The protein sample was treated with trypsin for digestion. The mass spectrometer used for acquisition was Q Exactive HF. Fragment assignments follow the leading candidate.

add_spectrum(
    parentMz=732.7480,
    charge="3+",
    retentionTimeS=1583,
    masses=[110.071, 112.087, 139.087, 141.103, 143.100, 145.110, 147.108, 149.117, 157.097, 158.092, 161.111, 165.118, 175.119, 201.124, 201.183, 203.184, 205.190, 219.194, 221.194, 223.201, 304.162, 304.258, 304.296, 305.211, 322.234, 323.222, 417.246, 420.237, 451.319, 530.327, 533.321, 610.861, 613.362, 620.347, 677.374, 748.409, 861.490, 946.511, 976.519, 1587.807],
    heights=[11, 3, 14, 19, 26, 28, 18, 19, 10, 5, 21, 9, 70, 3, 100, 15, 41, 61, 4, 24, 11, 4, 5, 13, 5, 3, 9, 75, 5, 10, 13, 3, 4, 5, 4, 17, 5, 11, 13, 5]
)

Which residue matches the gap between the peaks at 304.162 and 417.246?
Gap: 113.084 | Match: leucine or isoleucine (L/I) | Residue mass: 113.084

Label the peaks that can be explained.
175.12: y1 +R, 304.16: y2 +E, 417.25: y3 +I, 530.33: y4 +L, 610.86: y7^2 +EK(itraq8)E, 420.24: b1 +(itraq8)-D, 533.32: b2 +L, 620.35: b3 +S, 677.37: b4 +G, 748.41: b5 +A, 861.49: b6 +L, 976.52: b7 +D, 158.09: y1-17, 112.09: Imm-R-17, 305.21: cleaved tag

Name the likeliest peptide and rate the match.
(itraq8)-DLSGALDEK(itraq8)ELIER (confidence 99%)

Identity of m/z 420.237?
That's b1 at m/z 420.237, in other words the first residue (D), charge 1+.

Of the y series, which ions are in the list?
y1, y2, y3, y4 and y7.